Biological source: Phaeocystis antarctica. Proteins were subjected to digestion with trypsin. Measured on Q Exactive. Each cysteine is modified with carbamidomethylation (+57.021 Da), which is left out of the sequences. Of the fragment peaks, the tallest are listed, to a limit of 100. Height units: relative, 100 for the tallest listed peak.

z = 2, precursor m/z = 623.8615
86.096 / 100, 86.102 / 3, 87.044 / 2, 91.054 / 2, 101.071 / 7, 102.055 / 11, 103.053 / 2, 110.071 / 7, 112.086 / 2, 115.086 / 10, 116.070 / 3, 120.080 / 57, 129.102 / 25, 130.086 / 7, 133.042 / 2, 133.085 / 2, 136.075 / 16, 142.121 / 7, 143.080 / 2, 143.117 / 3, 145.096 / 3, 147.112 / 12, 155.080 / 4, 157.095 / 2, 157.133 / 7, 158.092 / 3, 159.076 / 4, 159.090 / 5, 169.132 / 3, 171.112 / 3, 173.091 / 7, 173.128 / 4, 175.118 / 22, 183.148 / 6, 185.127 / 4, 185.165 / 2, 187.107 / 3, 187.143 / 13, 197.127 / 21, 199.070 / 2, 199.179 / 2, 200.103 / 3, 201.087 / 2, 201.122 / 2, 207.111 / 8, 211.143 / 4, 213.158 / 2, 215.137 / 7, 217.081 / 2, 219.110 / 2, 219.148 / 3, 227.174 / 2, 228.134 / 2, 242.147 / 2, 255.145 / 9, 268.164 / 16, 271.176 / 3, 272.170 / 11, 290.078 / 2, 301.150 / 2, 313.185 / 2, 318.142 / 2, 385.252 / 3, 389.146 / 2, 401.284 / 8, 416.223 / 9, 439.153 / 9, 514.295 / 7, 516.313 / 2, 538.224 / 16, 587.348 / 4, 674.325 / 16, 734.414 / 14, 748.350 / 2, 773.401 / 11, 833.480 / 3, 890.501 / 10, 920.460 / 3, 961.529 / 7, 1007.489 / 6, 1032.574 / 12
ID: ITAAGVFADLLR
Match probability: 99%
Modified residues: none
Formula: C57H95N15O16
Error: +0.3 ppm
Matched intensity: 58%
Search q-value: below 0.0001
Protein: ACT domain-containing protein (PANT1444_LOCUS19853, A0A7S0I2V6)
Residues: 888-899
Organism: Phaeocystis antarctica
Peak assignments:
L/I immonium 86.096
R-NH3 immonium 112.086
AA-CO internal 115.086
F immonium 120.080
GV-CO internal 129.102
AA internal 143.080
TA-CO internal 145.096
TA-H2O internal 155.080
GV internal 157.095
y1-NH3 158.092
TA internal 173.091
y1 175.118
a2 187.143
b2-H2O 197.127
LL-CO internal 199.179
AAG internal 200.103
b2 215.137
FA internal 219.110
LL internal 227.174
AGV internal 228.134
b3-H2O 268.164
y2-NH3 271.176
TAAG internal 301.150
y3 401.284
y4 516.313
y5 587.348
y6 734.414
y7 833.480
y8 890.501
y9 961.529
y10 1032.574